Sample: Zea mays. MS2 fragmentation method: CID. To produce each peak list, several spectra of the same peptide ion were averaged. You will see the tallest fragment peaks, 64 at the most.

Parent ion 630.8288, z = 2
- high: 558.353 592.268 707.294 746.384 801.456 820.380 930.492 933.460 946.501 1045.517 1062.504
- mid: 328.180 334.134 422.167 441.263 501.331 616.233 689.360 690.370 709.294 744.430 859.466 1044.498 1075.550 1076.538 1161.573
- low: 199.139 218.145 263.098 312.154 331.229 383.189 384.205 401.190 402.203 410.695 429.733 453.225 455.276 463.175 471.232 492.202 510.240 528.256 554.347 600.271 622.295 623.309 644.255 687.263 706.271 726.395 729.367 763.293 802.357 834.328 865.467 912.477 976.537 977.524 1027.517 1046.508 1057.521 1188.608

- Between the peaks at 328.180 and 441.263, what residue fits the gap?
  For a gap of 113.083, the match is leucine or isoleucine (L/I), with residue mass 113.084.

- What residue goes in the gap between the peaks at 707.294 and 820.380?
  Observed 113.086, residue mass 113.084, matched to leucine or isoleucine (L/I).

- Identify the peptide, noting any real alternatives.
  VVELLDGLC[Carbamidomethyl]DK, confident, 99%

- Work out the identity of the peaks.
  199.139 b2
328.180 b3
410.695 y7^2
422.167 y3
441.263 b4
455.276 internal VELL
471.232 internal ELLD
554.347 b5
592.268 y5
707.294 y6
726.395 b7
802.357 y7-18
820.380 y7
933.460 y8
1044.498 y9-18
1062.504 y9
1161.573 y10

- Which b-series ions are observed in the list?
  b2, b3, b4, b5 and b7.

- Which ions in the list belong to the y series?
  y3, y5, y6, y7, y8, y9 and y10.